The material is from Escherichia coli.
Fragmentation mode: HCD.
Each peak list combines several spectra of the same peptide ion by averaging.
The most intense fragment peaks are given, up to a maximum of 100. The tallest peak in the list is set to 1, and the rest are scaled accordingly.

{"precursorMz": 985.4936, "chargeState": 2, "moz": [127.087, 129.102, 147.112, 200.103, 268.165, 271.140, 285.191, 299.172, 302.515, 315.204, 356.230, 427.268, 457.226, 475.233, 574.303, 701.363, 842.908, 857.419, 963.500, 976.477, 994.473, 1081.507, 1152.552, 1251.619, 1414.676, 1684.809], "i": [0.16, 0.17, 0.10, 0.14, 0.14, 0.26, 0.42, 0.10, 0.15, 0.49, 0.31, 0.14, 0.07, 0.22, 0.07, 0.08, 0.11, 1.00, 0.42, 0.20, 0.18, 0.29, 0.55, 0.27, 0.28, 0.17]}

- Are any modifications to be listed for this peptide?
  Yep: carboxylation on K2 and carbamidomethylation on C15.

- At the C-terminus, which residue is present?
  Lysine (K)

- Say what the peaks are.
  147.112	y(1) +K
315.204	y(3) +PA
475.233	y(4) +C[Carbamidomethyl]
574.303	y(5) +V
857.419	y(8) +PGE
994.473	y(9) +H
1081.507	y(10) +S
1152.552	y(11) +A
1251.619	y(12) +V
1414.676	y(13) +Y
1684.809	y(16) +AAQ
842.908	y(16) 2+
129.102	y(1)-H2O
457.226	y(4)-H2O
268.165	b(2)-H2O
701.363	b(6)-H2O
200.103	internal AQ
271.140	internal AAQ

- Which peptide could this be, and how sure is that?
  1) IK[Carboxy]AAQYVASHPGEVC[Carbamidomethyl]PAK (prob. 0.99)